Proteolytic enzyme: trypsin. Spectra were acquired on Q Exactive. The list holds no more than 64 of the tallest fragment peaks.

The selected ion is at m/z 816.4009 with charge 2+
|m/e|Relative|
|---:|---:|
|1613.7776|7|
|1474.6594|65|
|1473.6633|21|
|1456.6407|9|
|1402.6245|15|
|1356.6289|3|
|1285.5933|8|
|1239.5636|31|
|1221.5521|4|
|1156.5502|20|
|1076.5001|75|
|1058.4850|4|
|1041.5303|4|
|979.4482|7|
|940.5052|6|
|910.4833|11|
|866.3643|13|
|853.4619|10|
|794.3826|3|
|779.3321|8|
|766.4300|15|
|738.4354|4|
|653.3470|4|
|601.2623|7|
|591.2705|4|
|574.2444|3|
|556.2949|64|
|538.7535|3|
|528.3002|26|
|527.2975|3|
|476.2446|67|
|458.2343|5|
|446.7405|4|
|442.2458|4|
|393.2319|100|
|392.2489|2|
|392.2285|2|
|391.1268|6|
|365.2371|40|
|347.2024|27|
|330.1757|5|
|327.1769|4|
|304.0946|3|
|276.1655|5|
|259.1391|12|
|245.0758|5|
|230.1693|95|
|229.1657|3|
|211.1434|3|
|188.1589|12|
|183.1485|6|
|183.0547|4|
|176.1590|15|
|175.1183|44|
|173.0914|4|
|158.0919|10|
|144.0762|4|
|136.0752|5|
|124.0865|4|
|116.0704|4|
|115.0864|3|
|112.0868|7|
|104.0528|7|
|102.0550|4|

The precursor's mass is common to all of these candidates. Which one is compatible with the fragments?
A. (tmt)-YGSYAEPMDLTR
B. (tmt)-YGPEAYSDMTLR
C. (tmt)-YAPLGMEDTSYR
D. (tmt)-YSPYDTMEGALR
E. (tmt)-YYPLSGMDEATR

Candidate E. Matched b and y fragment ions: 5 for A, 3 for B, 3 for C, 3 for D and 21 for E.

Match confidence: high, 99%
Fragment matches: 102.0550 [imm(E)], 104.0528 [imm(M)], 112.0868 [imm(R-NH3)], 136.0752 [imm(Y)], 158.0919 [y1-NH3+], 173.0914 [internal AT], 175.1183 [y1+], 183.1485 [internal PL-CO], 211.1434 [internal PL], 230.1693 [whole tag], 245.0758 [internal DE], 259.1391 [y2-NH3+], 276.1655 [y2+], 304.0946 [internal GMD], 330.1757 [y3-NH3+], 347.2024 [y3+], 365.2371 [a1+], 391.1268 [internal SGMD], 393.2319 [b1+], 458.2343 [y4-H2O+], 476.2446 [y4+], 528.3002 [a2+], 538.7535 [y10++], 556.2949 [b2+], 574.2444 [y5-NH3+], 591.2705 [y5+], 601.2623 [internal PLSGMD], 653.3470 [b3+], 738.4354 [a4+], 766.4300 [b4+], 779.3321 [y7+], 853.4619 [b5+], 866.3643 [y8+], 910.4833 [b6+], 979.4482 [y9+], 1041.5303 [b7+], 1058.4850 [y10-H2O+], 1076.5001 [y10+], 1156.5502 [b8+], 1221.5521 [y11-H2O+], 1239.5636 [y11+], 1285.5933 [b9+], 1356.6289 [b10+]